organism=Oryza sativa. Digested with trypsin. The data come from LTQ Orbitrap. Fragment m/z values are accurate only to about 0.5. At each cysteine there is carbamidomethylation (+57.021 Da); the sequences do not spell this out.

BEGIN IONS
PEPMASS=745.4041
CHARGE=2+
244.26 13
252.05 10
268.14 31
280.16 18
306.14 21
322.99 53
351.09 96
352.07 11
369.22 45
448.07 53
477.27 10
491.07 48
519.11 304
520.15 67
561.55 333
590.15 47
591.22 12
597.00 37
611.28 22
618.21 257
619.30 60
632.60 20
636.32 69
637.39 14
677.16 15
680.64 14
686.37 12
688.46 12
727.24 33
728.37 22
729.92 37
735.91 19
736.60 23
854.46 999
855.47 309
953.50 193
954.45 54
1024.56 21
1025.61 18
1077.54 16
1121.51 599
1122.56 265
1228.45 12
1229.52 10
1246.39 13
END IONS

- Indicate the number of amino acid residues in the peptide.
  Peptide length = 16 residues.

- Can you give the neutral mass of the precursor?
  With 1.00728 as the proton mass, (m/z − 1.00728) × 2 = 1488.794 Da.

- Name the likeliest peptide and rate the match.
  1. EPAAPAVPAQTAAAPK (very strong, 99%)

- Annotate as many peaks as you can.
  b3-H2O 280.16; b4-H2O 351.09; b4-H2O isotope 352.07; b5-H2O 448.07; b6-H2O 519.11; b6-H2O isotope 520.15; y12 2+ 561.55; y13 2+ 597.00; b7-H2O 618.21; b7 636.32; b7 isotope 637.39; y7 686.37; precursor-H2O 2+ 736.60; y9 854.46; y9 isotope 855.47; y10 953.50; y10 isotope 954.45; y11 1024.56; y11 isotope 1025.61; y12 1121.51; y12 isotope 1122.56

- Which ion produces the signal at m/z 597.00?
  What appears at m/z 597.00 is y13 2+, namely the last 13 residues (APAVPAQTAAAPK), charge 2+.

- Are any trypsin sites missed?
  Count: 0.